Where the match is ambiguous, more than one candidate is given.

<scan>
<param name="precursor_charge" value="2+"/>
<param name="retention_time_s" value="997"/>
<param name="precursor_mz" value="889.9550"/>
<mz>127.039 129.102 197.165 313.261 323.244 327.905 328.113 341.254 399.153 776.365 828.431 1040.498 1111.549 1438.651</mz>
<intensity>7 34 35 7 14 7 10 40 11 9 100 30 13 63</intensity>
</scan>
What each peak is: y(8) (828.431) | y(10) +PD (1040.498) | y(11) +A (1111.549) | y(14) +PDD (1438.651) | y(15) 2+ +I (776.365) | b(3) +KVI (341.254) | b(3)-H2O (323.244) | a(3) (313.261) | PDD internal (328.113) | PDDA internal (399.153)
Interpretation: KVIPDDAPDPNGSAVQR
Conf.: probable, 90%
Competing matches: n/a
Theoretical neutral mass: 1777.8959 Da | From protein: adenosine deaminase (AFUA_3G15090, Q4WZ26) | Position in protein: 19-35 | Cleavage: one end was not made by the enzyme | Residues the ladder does not order: K1-V2, P4-D6, P8-D9, P10-R17

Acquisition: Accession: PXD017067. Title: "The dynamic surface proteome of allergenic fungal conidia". The digestion used trypsin. For these measurements the instrument was Q Exactive.